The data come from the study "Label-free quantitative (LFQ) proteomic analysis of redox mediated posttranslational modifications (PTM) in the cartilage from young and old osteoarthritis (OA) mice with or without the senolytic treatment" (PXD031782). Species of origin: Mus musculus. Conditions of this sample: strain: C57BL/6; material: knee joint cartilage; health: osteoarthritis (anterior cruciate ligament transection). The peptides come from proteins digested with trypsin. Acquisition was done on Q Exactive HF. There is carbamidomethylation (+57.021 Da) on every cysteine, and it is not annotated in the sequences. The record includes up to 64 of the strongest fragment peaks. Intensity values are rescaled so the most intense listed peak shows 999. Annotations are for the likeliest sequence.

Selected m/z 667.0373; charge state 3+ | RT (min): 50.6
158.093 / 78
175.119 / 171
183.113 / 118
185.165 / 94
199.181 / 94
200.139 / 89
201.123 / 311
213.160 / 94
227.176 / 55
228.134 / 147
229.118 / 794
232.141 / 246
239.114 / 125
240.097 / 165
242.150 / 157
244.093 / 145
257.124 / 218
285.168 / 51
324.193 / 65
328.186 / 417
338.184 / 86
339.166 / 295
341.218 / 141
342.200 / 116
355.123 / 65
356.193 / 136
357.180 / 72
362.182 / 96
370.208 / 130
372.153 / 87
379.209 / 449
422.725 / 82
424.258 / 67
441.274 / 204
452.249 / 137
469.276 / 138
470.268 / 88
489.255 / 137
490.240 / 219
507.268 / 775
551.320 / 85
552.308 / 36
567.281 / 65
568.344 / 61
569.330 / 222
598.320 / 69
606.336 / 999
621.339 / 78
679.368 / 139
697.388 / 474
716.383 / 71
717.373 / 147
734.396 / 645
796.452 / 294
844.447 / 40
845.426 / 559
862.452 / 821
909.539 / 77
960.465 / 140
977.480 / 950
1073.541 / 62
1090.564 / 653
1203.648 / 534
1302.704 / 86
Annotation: {"175.119": "y1 +R", "232.141": "y2 +G", "379.209": "y3 +F", "507.268": "y4 +Q", "606.336": "y5 +V", "734.396": "y6 +Q", "862.452": "y7 +Q", "977.480": "y8 +D", "1090.564": "y9 +L", "1203.648": "y10 +L", "229.118": "b2 +VE", "328.186": "b3 +V", "441.274": "b4 +L", "569.330": "b5 +Q", "697.388": "b6 +Q", "796.452": "b7 +V", "909.539": "b8 +L", "158.093": "y1-17", "362.182": "y3-17", "489.255": "y4-18", "490.240": "y4-17", "717.373": "y6-17", "845.426": "y7-17", "1073.541": "y9-17", "551.320": "b5-18", "552.308": "b5-17", "201.123": "a2", "185.165": "internal VL-28", "199.181": "internal LL-28", "200.139": "internal QV-28", "213.160": "internal VL", "227.176": "internal LL", "228.134": "internal QV", "242.150": "internal LQ", "244.093": "internal DQ", "257.124": "internal QQ", "324.193": "internal EVL-18", "341.218": "internal VLQ", "342.200": "internal EVL", "356.193": "internal QQV", "370.208": "internal LQQ", "372.153": "internal DQQ", "469.276": "internal VLQQ"}
Ranking:
#1 VEVLQQVLLDQQVQFGR - 99%
Modifications: none | Molecular formula: C89H147N25O27 | Calculated monoisotopic mass: 1998.0898 Da | Mass error: +0.1 ppm | Source protein: Lactotransferrin (Ltf, P08071) | Position in protein: 622-638